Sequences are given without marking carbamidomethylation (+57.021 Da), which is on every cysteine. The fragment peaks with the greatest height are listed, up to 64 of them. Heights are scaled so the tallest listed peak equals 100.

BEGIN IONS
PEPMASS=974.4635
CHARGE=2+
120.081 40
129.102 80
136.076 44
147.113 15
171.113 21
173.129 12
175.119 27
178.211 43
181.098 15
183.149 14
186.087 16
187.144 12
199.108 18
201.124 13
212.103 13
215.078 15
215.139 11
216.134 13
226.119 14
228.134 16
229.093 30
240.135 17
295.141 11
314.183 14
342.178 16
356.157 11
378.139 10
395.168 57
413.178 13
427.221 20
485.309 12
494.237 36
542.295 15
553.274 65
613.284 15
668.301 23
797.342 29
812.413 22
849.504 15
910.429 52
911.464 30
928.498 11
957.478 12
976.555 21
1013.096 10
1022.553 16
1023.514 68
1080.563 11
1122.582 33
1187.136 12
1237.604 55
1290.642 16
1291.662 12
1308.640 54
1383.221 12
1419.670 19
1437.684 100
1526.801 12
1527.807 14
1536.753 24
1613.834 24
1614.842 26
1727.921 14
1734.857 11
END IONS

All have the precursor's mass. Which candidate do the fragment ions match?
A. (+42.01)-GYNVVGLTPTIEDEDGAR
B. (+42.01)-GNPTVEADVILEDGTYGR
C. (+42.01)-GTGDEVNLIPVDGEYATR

Candidate B. Match counts for b and y ions: 1 for A, 12 for B and 2 for C.

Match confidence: 0.99
Assignments: 1437.684 [y13], 1023.514 [y9], 553.274 [y5], 1237.604 [y11], 1308.640 [y12], 910.429 [y8], 136.076 [Y immonium], 1122.582 [y10], 797.342 [y7], 175.119 [y1], 1536.753 [y14], 668.301 [y6], 171.113 [int(PT-CO)], 427.221 [int(PTVE)], 1419.670 [y13-H2O], 199.108 [int(PT)], 186.087 [a2], 1290.642 [y12-H2O], 613.284 [int(PTVEAD)], 181.098 [int(PT-H2O)], 212.103 [int(NP)], 201.124 [int(TV)], 1291.662 [y12-H2O isotope], 173.129 [int(TV-CO)], 1734.857 [y16]